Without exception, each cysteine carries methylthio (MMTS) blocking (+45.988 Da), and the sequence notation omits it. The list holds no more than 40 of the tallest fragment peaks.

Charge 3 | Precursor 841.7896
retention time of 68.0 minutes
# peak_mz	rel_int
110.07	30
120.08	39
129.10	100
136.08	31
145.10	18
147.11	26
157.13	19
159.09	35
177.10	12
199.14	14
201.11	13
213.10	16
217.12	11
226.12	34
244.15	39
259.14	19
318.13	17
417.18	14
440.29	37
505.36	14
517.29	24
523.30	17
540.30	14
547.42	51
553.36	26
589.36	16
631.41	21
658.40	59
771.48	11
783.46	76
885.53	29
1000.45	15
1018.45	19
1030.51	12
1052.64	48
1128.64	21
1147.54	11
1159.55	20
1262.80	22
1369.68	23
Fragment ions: 147.11 y1+ +K | 783.46 y7+ | 1052.64 y10+ +GLV | 1262.80 y12+ +PI | 1147.54 b9+ | 129.10 y1-H2O+ | 540.30 internal PVLET | 120.08 immonium F | 159.09 immonium W
What it could be:
- DKPDWFTEKNPIGLVPVLETPK: 0.60
Precursor neutral mass: 2522.347 Da

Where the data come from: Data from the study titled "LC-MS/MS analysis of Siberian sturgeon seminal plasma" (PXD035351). The sample is from Acipenser baerii. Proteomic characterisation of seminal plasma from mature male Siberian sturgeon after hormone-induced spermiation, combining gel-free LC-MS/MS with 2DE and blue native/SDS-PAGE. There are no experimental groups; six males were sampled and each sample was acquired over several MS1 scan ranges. Sample conditions: material: seminal plasma; treatment: LH-RH injection. The enzyme used for digestion was trypsin. The instrument in this experiment was Orbitrap Exploris 480.